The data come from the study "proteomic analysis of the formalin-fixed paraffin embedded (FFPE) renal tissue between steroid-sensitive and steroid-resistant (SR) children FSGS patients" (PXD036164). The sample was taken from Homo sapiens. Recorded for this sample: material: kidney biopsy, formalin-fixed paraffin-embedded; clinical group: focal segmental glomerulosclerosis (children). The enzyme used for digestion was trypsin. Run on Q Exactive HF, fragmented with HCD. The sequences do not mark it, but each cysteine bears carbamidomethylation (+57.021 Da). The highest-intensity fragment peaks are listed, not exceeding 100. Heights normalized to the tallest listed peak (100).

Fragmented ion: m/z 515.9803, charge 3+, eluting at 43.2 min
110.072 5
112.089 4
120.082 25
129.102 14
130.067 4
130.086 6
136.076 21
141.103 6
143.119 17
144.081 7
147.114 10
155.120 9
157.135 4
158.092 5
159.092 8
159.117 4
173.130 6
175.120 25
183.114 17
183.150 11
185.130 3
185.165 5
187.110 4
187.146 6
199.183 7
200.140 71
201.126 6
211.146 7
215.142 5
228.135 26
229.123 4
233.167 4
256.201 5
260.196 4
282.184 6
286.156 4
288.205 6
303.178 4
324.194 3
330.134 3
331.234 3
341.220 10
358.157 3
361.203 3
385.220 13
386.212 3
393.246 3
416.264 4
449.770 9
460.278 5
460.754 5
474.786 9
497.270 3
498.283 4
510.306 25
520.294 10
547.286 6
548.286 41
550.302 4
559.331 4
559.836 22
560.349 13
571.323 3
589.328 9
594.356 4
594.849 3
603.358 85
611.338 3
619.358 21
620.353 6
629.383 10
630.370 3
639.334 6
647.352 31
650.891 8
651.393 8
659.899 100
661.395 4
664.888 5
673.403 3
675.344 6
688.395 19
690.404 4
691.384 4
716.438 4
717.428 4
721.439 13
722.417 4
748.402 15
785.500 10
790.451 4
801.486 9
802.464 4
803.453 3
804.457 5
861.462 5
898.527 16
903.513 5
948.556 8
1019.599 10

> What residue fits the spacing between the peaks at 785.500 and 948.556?
The step is 163.056; tyrosine (Y) has residue mass 163.063 and matches it.

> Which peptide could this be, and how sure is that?
NLLSVAYK[Dimethyl]NVIGAR - 90%

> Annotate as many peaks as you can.
m/z 175.120: y1+
m/z 303.178: y3+
m/z 416.264: y4+
m/z 629.383: y6+
m/z 785.500: y7+
m/z 948.556: y8+
m/z 474.786: y8++
m/z 1019.599: y9+
m/z 510.306: y9++
m/z 559.836: y10++
m/z 603.358: y11++
m/z 659.899: y12++
m/z 716.438: y13++
m/z 228.135: b2+
m/z 341.220: b3+
m/z 650.891: b12++
m/z 158.092: y1-NH3+
m/z 286.156: y3-NH3+
m/z 594.356: y11-H2O++
m/z 594.849: y11-NH3++
m/z 651.393: y12-NH3++
m/z 324.194: b3-NH3+
m/z 200.140: a2+
m/z 173.130: internal-LS-CO
m/z 183.114: internal-LS-H2O
m/z 187.110: internal-SV
m/z 201.126: internal-LS
m/z 112.089: imm. R-NH3
m/z 136.076: imm. Y

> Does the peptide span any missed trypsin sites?
Missed cleavages: none.

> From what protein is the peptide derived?
14-3-3 protein epsilon (YWHAE, P62258), residues 43 to 56.